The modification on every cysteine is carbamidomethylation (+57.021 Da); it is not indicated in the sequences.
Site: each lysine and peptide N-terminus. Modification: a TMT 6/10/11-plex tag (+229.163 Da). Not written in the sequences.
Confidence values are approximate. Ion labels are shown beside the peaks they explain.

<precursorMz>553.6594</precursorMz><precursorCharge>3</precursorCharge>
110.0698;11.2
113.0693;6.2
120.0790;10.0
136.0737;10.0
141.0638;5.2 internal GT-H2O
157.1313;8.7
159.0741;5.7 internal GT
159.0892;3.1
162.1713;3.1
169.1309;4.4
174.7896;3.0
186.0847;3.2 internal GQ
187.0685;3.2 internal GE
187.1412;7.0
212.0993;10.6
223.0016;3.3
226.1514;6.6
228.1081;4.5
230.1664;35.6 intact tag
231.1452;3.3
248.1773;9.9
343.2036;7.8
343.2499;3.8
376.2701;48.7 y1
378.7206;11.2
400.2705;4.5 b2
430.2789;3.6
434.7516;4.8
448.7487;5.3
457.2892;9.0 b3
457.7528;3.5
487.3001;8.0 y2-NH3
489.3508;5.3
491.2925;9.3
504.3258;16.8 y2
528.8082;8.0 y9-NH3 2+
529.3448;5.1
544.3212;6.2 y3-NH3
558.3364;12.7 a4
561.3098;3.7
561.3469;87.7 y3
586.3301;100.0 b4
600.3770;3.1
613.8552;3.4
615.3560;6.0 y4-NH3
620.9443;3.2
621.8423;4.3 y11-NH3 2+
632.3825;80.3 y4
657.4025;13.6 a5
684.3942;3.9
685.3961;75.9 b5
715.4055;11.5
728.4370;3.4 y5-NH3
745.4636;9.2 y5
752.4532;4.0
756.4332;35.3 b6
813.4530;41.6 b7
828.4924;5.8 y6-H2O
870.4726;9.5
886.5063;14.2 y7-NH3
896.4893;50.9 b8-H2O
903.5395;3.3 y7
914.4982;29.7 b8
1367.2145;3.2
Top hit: GLGEVAGTIAGQK
Conf.: firm
Other possibilities: -
Modifications: only the fixed ones
Elemental formula: C67[13C]8H129N17[15N]2O22
Monoisotopic mass: 1657.9769 Da
Precursor mass error: -12.3 ppm
Matched intensity: 78%
Protein match: N(6)-adenosine-methyltransferase catalytic subunit METTL3 (Mettl3, Q8C3P7)
Position in protein: 165-177
Taxon: Mus musculus

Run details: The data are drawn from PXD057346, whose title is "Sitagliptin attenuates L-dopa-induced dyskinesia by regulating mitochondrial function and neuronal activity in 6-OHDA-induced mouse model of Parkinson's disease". In terms of species, the sample is from Mus musculus. Conditions of this sample: run type: fraction series; material: striatum; mixed conditions: vehicle + L-dopa and sitagliptin + L-dopa; fraction: fraction 09. Enzymatic digestion was performed using trypsin. Measured on Orbitrap Exploris 240 (HCD).